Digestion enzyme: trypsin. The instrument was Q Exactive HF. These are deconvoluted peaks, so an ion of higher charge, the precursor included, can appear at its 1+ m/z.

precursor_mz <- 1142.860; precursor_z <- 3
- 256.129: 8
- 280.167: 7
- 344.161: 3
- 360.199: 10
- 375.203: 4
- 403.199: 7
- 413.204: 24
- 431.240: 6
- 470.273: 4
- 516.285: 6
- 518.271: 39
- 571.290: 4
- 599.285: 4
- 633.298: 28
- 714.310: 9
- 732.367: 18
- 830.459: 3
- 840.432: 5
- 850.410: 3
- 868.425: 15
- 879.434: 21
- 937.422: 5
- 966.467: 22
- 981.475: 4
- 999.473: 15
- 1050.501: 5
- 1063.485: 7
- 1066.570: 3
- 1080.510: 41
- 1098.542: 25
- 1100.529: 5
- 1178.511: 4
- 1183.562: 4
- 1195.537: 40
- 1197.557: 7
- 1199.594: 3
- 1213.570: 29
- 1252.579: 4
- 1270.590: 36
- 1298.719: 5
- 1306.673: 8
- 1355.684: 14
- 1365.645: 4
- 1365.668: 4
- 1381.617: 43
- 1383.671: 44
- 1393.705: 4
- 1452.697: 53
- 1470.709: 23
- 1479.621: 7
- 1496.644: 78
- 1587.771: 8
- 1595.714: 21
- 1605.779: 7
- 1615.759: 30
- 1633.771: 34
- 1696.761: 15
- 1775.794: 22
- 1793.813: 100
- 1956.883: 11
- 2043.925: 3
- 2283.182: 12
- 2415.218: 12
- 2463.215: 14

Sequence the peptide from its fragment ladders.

Precursor neutral mass is 3425.558 Da (m/z 1142.860, charge state 3+).

y ions read from the C-terminal end; the starting point is water plus a proton (19.018):
y ion 360.199: +341.181 = an open gap
y ion 431.240: +71.041 = A
y ion 518.271: +87.031 = S
y ion 633.298: +115.027 = D
y ion 732.367: +99.069 = V
y ion 879.434: +147.067 = F
y ion 966.467: +87.033 = S
y ion 1080.510: +114.043 = N
y ion 1195.537: +115.027 = D
y ion 1381.617: +186.080 = W
y ion 1496.644: +115.027 = D
y ion 1595.714: +99.070 = V
y ion 1696.761: +101.047 = T
y ion 1793.813: +97.052 = P
y ion 1956.883: +163.070 = Y
y ion 2043.925: +87.042 = S
What is left from the last y ion to MH+: 1382.64 = an open gap

b series read N-terminus first; origin at a proton (1.007):
b ion 256.129: +255.122 = an open gap
b ion 403.199: +147.070 = F
b ion 516.285: +113.086 = L/I
b ion 999.473: +483.188 = an open gap
b ion 1098.542: +99.069 = V
b ion 1213.570: +115.028 = D
b ion 1270.590: +57.020 = G
b ion 1383.671: +113.081 = L/I
b ion 1470.709: +87.038 = S
b ion 1633.771: +163.062 = Y

Sequence with mass gaps: [255.122 Da]FL[483.188 Da]VDGLSYPTVDWDNSFVDSA[341.181 Da]. Any L could be I.

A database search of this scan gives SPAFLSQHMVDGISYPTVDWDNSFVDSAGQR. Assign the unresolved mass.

SPA weighs 255.122, for the gap of 255.122.
SQHM weighs 483.190, for the gap of 483.188.
GQR weighs 341.181, for the gap of 341.181.
The whole peptide comes to 3425.562 Da, against 3425.558 measured.

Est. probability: 0.99
Assigned peaks: y3+ at 360.199; y4+ at 431.240; y5+ at 518.271; y6+ at 633.298; y7+ at 732.367; y8+ at 879.434; y9+ at 966.467; y10+ at 1080.510; y11+ at 1195.537; y12+ at 1381.617; y13+ at 1496.644; y14+ at 1595.714; y15+ at 1696.761; y16+ at 1793.813; y17+ at 1956.883; y18+ at 2043.925; b3+ at 256.129; b4+ at 403.199; b5+ at 516.285; b9+ at 999.473; b10+ at 1098.542; b11+ at 1213.570; b12+ at 1270.590; b13+ at 1383.671; b14+ at 1470.709; b15+ at 1633.771; y10-NH3+ at 1063.485; y11-NH3+ at 1178.511; y13-NH3+ at 1479.621; y16-H2O+ at 1775.794; b12-H2O+ at 1252.579; b13-H2O+ at 1365.668; b14-H2O+ at 1452.697; b15-H2O+ at 1615.759; a4+ at 375.203; a13+ at 1355.684; a15+ at 1605.779; int PTVD at 413.204; int PTVDW at 599.285; int PTVDWD at 714.310